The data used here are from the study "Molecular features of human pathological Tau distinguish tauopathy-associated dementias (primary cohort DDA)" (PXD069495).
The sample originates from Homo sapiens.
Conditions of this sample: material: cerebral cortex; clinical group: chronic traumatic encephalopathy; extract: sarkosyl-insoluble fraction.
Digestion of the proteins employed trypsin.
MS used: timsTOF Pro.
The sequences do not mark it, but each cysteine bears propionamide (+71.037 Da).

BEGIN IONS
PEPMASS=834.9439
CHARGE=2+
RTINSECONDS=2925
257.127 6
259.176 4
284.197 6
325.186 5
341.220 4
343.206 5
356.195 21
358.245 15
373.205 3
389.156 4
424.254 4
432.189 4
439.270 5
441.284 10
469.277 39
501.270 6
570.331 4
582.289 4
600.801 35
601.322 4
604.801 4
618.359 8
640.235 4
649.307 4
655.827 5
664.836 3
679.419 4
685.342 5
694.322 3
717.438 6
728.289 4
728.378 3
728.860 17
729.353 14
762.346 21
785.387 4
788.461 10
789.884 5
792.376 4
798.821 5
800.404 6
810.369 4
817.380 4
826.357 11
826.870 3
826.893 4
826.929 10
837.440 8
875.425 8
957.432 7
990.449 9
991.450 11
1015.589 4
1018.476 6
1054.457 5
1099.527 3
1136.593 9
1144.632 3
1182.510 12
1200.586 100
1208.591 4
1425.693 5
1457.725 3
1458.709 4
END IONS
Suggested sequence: VIAGQPLDINM[+15.9949]AGEPK
Match probability: 0.99
Chemical formula: C72H121N19O24S
Calculated monoisotopic mass: 1667.8553 Da
Mass error: +10.8 ppm
Protein: RNA-binding Raly-like protein (RALYL, Q86SE5)
Taxon: Homo sapiens
Observed mass: 1667.873 Da
Matched peaks: 284.197: b3 | 341.220: b4 | 373.205: y3 | 441.284: a5 | 469.277: b5 | 501.270: y5 | 600.801: y11(2+) | 655.827: y12-H2O(2+) | 664.836: y12(2+) | 679.419: b7 | 728.860: y14(2+) | 762.346: y7 | 785.387: y15(2+) | 875.425: y8 | 990.449: y9 | 991.450: y9 iso1 | 1136.593: y11-CH4SO | 1200.586: y11 | 1425.693: b14